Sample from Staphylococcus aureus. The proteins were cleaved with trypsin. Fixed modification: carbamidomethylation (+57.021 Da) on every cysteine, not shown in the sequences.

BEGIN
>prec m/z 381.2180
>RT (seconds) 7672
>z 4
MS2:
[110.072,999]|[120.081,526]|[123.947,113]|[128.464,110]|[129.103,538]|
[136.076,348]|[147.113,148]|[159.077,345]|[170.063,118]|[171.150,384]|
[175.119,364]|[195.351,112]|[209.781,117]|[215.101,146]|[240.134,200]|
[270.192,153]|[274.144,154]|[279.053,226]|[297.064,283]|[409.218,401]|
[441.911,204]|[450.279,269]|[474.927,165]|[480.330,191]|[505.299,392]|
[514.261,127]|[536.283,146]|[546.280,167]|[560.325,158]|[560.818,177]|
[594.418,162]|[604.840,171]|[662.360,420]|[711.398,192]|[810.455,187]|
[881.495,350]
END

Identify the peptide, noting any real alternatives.
VVDAQKAVNFFKR (very strong)

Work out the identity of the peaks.
175.119 = y1, 450.279 = y3, 711.398 = y5, 810.455 = y6, 881.495 = y7, 505.299 = y8²⁺, 604.840 = y10²⁺, 662.360 = y11²⁺, 441.911 = y11³⁺, 474.927 = y12³⁺, 560.818 = y9-NH3²⁺, 171.150 = a2, 215.101 = internal VD, 120.081 = imm F